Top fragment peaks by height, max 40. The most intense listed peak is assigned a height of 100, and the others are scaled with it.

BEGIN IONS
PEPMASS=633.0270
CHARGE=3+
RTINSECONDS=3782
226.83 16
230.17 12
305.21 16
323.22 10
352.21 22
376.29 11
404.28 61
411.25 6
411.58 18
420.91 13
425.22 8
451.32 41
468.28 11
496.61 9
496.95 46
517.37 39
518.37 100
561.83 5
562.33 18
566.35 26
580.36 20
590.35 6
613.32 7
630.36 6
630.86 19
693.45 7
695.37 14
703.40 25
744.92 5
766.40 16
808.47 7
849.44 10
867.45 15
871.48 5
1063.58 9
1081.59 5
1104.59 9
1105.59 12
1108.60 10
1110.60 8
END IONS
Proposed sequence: (tmtpro)-GEGFATLTIHDK(tmtpro) (0.99)
Chemical formula: C73[13C]14H139N17[15N]4O25 | Calculated monoisotopic mass: 1896.0602 Da | Precursor mass error: -0.5 ppm | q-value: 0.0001 | Taxon: Bdellovibrio bacteriovorus | Residues the ladder does not order: G1-F4, L7-T8
Ion assignments: 305.21 (tag ion) | 352.21 (y3^2) | 451.32 (y1) | 566.35 (y2) | 695.37 (b4) | 703.40 (y3) | 766.40 (b5) | 849.44 (b6-H2O) | 867.45 (b6) | 1063.58 (b8-H2O) | 1081.59 (b8)

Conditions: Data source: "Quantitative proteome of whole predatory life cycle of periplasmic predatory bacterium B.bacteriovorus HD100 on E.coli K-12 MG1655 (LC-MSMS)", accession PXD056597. The sample was prepared from Bdellovibrio bacteriovorus HD100. The sample: strain: HD100 and K-12 MG1655; material: cell pellet; genotype: wild type; medium: Ca/HEPES buffer. Digestion: trypsin. Which instrument? Orbitrap Fusion Lumos.